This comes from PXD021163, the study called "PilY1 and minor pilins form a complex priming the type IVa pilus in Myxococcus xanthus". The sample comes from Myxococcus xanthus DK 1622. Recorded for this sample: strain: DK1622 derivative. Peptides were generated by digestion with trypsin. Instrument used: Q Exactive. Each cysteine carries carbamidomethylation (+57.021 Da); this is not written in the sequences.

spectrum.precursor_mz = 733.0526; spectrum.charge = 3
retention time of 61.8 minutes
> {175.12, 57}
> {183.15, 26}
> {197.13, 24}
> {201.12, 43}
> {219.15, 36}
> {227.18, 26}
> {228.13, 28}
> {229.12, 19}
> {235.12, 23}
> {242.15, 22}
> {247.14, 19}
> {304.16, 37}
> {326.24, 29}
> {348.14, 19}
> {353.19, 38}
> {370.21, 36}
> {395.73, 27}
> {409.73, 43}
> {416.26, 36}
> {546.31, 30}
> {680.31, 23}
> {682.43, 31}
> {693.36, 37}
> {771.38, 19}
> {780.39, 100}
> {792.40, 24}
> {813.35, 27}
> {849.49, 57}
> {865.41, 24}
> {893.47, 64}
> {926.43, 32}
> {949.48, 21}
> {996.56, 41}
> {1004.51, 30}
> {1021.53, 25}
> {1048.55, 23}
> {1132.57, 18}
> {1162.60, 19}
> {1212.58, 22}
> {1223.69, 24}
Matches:
1. DLKPHNIMVQQLSGQDFVK (prob. 99%)
PTMs: none | Theoretical neutral mass: 2196.1361 Da | Precursor mass error: -0.1 ppm | Protein match: non-specific serine/threonine protein kinase (MXAN_3338, Q1D736) | Location: 130-148 | Order taken from the database: D1-L2, K3-N6, G14-D16, F17-K19
Marked peaks:
197.13  y3^2
693.36  y6
780.39  y7
893.47  y8
1021.53  y9
229.12  b2
353.19  b6^2
409.73  b7^2
949.48  b8
1048.55  b9
1004.51  y9-NH3
1132.57  y10-NH3
201.12  a2
370.21  internal QQL